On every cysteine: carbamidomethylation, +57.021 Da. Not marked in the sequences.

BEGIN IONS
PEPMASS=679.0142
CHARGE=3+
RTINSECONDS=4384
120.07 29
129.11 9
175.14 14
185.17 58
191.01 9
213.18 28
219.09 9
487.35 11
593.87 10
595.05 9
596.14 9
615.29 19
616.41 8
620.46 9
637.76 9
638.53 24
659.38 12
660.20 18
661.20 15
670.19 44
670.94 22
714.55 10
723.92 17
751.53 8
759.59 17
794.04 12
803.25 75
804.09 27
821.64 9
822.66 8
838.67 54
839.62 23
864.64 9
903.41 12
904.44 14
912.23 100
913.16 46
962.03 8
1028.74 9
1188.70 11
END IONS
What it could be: {"LVFASAEECADKVQAALGR": 0.99}
Formula: C87H143N25O29S; Backbone bonds with an ion: 12 of 18; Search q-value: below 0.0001; Neutral mass: 2034.021 Da
Identified fragments: 912.23 = y(17)++; 803.25 = y(15)++; 185.17 = a(2); 838.67 = y(16)++; 120.07 = immonium F; 213.18 = b(2); 615.29 = y(6); 759.59 = y(14)++; 723.92 = y(13)++; 175.14 = y(1); 794.04 = y(15)-H2O++; 659.38 = y(12)++; 903.41 = y(17)-NH3++ or y(17)-H2O++; 487.35 = y(5); 1188.70 = y(11); 714.55 = y(7); 1028.74 = y(10); 616.41 = y(6) isotope

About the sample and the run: Source species: Toxoplasma gondii. The peptides come from proteins digested with trypsin. The mass spectrometer used for acquisition was Orbitrap Eclipse. Fragments were measured at unit resolution, so match them within 0.5 m/z.